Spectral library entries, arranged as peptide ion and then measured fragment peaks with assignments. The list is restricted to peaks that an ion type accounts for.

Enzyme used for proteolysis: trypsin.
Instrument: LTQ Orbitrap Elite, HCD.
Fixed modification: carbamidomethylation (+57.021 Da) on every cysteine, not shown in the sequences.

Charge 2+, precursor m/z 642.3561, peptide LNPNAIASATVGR
175.119 133 <y1+>
215.114 79 <y2-NH3+>
232.141 202 <y2+>
314.182 50 <y3-NH3+>
331.209 254 <y3+>
432.257 1000 <y4+>
528.795 67 <y11++>
774.441 51 <y8+>
1056.590 68 <y11+>
Chance of being right: 99%

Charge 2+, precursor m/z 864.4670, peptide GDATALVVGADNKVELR
175.120 136 <y1+>
244.091 67 <b3+>
327.131 115 <b4-H2O+>
345.144 94 <b4+>
398.169 273 <b5-H2O+>
416.182 134 <b5+>
501.272 114 <y9++>
511.254 162 <b6-H2O+>
529.259 347 <b6+>
600.341 125 <y11++>
610.319 106 <b7-H2O+>
628.340 278 <b7+>
656.888 98 <y12++>
692.412 129 <y13++>
727.409 84 <b8+>
758.458 161 <y6+>
855.455 125 <b10+>
873.482 126 <y7+>
944.526 135 <y8+>
1001.539 1000 <y9+>
1100.605 988 <y10+>
1199.673 616 <y11+>
1312.767 320 <y12+>
1383.809 159 <y13+>
Chance of being right: 99%

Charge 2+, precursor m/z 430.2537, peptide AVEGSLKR
143.118 759 <a2+>
171.113 297 <b2+>
175.119 113 <y1+>
201.124 23 <internal SL>
229.119 26 <internal VE>
280.679 35 <y5++>
303.215 21 <y2+>
336.196 205 <y6-H2O++>
345.202 151 <y6++>
394.736 124 <y7++>
416.299 26 <y3+>
503.332 52 <y4+>
560.352 417 <y5+>
671.385 87 <y6-H2O+>
689.396 1000 <y6+>
788.468 25 <y7+>
Chance of being right: 99%

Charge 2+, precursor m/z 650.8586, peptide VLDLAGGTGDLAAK
129.103 554 <y1-H2O+>
147.113 202 <y1+>
185.165 672 <a2+>
201.124 182 <y2-NH3+>
213.160 346 <b2+>
229.118 195 <internal LD>
289.190 84 <y3+>
300.156 174 <internal DLA>
328.187 946 <b3+>
342.205 81 <internal LDL>
402.273 155 <y4+>
732.386 181 <y8+>
789.411 1000 <y9+>
860.447 698 <y10+>
973.532 225 <y11+>
1088.556 429 <y12+>
Chance of being right: 99%